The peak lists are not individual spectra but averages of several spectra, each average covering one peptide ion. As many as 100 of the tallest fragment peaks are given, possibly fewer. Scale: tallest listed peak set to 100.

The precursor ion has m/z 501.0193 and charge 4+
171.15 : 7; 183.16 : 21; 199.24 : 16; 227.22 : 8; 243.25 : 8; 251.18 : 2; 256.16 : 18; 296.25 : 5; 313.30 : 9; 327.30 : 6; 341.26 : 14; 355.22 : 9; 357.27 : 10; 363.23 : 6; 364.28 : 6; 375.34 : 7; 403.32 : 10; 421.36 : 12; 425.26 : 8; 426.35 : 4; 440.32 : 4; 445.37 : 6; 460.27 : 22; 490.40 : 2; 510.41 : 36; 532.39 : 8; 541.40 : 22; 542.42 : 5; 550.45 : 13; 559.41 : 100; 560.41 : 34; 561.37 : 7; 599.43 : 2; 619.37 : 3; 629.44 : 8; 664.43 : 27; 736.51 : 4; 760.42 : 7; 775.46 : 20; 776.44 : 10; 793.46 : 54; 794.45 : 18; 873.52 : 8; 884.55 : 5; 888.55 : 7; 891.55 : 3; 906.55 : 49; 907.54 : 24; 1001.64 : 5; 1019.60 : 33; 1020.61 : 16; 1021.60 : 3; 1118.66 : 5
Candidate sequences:
1. VPASFGPVGAVLLENEHHK, confident, 99%
Formula: C91H141N25O26
Calculated monoisotopic mass: 2000.0480 Da
Explained intensity: 68%
Cleavages seen: 9 of 18
Order not fixed by the main ion series: V1-S4, F5-G6, P7-A10, H17-K19
Fragment matches: 421.36 y3 | 550.45 y4 | 664.43 y5 | 793.46 y6 | 906.55 y7 | 1019.60 y8 | 510.41 y8^2 | 1118.66 y9 | 355.22 b4 | 559.41 b6 | 403.32 y3-18 | 532.39 y4-18 | 775.46 y6-18 | 888.55 y7-18 | 1001.64 y8-18 | 541.40 b6-18 | 327.30 a4 | 542.42 b6-18 M+1 | 560.41 b6 M+1 | 794.45 y6 M+1 | 907.54 y7 M+1 | 1020.61 y8 M+1

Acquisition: Origin (species): Zea mays. Fragmentation method: HCD. Fragments were measured at unit resolution, so match them within 0.5 m/z.